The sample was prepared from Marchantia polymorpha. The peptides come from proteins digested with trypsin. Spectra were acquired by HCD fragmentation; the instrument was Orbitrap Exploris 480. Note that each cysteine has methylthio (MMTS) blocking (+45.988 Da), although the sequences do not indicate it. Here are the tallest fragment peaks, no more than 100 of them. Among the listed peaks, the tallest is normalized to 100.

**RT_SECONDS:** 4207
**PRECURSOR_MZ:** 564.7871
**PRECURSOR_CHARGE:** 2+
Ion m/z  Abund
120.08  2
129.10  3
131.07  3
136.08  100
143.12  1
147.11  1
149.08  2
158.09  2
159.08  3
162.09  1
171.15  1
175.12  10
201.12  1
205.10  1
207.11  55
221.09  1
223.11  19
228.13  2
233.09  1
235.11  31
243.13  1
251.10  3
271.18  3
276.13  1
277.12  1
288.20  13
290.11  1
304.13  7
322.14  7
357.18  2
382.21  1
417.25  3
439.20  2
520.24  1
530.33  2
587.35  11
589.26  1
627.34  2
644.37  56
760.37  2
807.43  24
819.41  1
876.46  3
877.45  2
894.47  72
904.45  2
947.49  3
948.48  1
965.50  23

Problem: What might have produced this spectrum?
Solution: YASYGGLELR
Probability correct: 0.99

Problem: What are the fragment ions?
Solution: 136.08 (imm Y), 158.09 (y(1)-NH3), 159.08 (internal-AS), 175.12 (y(1)), 207.11 (a(2)), 221.09 (internal-YG), 223.11 (internal-SY-CO), 228.13 (internal-GGL), 233.09 (internal-SY-H2O), 235.11 (b(2)), 243.13 (internal-LE), 251.10 (internal-SY), 271.18 (y(2)-NH3), 288.20 (y(2)), 304.13 (b(3)-H2O), 322.14 (b(3)), 357.18 (internal-GGLE), 417.25 (y(3)), 530.33 (y(4)), 587.35 (y(5)), 627.34 (y(6)-NH3), 644.37 (y(6)), 807.43 (y(7)), 876.46 (y(8)-H2O), 877.45 (y(8)-NH3), 894.47 (y(8)), 947.49 (y(9)-H2O), 948.48 (y(9)-NH3), 965.50 (y(9))

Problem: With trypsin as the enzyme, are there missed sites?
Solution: Count: 0.

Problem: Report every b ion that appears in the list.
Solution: b2 and b3.